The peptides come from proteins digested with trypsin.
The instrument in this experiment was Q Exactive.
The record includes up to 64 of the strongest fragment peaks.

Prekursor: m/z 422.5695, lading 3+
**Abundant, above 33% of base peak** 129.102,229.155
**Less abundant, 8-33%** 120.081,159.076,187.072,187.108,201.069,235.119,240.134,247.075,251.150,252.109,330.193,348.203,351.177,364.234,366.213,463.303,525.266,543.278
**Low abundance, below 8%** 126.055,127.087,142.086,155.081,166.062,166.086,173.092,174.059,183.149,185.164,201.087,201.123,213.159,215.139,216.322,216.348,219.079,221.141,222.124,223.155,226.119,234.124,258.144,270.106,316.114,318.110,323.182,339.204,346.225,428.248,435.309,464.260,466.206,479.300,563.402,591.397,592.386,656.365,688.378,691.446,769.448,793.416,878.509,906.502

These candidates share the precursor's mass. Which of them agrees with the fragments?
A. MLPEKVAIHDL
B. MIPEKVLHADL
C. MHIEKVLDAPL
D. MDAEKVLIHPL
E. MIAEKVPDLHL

D fits best. Per candidate, the matched b and y ions number 0 for A, 0 for B, 1 for C, 8 for D and 0 for E.

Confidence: confident
Ion assignments: 229.155 [y2], 366.213 [y3], 479.300 [y4], 592.386 [y5], 691.446 [y6], 346.225 [y6++], 247.075 [b2], 318.110 [b3], 348.203 [y3-H2O], 219.079 [a2], 316.114 [internal DAE], 364.234 [internal LIH], 428.248 [internal AEKV], 463.303 [internal VLIH]